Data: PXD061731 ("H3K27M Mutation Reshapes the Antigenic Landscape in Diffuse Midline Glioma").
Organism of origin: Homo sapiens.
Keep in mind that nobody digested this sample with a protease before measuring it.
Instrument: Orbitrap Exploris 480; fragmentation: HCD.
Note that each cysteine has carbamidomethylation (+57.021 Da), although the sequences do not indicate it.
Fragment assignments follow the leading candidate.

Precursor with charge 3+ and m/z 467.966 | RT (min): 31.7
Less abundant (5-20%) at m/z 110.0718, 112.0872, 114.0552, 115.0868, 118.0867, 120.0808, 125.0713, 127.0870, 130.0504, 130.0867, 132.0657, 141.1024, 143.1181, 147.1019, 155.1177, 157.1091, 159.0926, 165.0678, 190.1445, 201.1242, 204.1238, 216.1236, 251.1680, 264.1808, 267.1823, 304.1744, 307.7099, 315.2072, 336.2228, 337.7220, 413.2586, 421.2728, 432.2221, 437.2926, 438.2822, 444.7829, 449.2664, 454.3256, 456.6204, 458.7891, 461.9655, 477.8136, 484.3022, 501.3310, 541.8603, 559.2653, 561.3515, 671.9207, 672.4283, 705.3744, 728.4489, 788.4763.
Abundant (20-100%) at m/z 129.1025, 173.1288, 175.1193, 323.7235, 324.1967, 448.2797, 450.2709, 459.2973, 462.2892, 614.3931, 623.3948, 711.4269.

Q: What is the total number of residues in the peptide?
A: Residue count: 12.

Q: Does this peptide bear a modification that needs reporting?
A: No, none.

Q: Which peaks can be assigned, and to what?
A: p-NH3^3 (462.2892); y1 (175.1193); y11^2 (623.3948); b11^2 (614.3931); y7-NH3 (711.4269); p-H2O^3 (461.9655); y10^2 (541.8603); y4-NH3 (484.3022); imm(R-NH3) (112.0872); y7 (728.4489); b4 (561.3515); y3-NH3 (413.2586); y8^2 (421.2728); b7 (788.4763); y1-H2O (157.1091); y9^2 (477.8136); y4 (501.3310); y5^2 (307.7099); y4^2 (251.1680); y6^2 (336.2228); b5^2 (337.7220); b3-NH3^2 (216.1236)

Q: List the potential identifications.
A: RYKLLGGLAVRR
Chance of being right: 0.99

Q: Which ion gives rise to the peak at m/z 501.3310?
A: m/z 501.3310 is y4: the last 4 residues (AVRR), charge 1+.